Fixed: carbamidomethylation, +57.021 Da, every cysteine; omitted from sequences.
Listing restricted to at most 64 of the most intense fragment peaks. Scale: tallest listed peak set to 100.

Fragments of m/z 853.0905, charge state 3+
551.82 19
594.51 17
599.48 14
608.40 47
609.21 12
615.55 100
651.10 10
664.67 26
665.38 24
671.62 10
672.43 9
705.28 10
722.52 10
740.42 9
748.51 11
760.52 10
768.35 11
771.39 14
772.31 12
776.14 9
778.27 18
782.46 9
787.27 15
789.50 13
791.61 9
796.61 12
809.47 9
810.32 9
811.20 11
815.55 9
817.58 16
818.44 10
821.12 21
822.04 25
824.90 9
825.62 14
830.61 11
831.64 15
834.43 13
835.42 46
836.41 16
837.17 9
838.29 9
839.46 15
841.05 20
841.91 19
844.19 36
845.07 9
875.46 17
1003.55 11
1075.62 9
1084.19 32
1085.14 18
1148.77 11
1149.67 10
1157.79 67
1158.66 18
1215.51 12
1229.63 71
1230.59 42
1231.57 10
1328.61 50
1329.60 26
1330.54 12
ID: PAMSSHFTQDLLPEQGIQDAFPK
Confidence in the match: highly likely, 90%
Elemental formula: C114H173N29O36S; Theoretical neutral mass: 2556.2319 Da; Intensity explained: 38%; Bonds covered: 8 of 22
Peak annotations: [(705.28, "y6"), (875.46, "y8 +GI"), (1003.55, "y9 +Q"), (1229.63, "y11 +PE"), (615.55, "y11^2"), (551.82, "b10^2"), (1215.51, "b11 +L"), (608.40, "b11^2"), (1328.61, "b12 +L"), (1084.19, "b20^2"), (1157.79, "b21^2 +F"), (1329.60, "b12 isotope")]

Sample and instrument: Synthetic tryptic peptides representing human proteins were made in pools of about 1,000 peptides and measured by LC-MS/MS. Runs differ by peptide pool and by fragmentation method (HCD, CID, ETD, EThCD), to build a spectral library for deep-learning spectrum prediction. Sample conditions: run type: standard; material: synthetic tryptic peptide pool. The measurements used Orbitrap Fusion ETD as the mass spectrometer and CID for fragmentation. Fragment tolerance: 0.5 m/z. Sample: chemically synthesised peptides.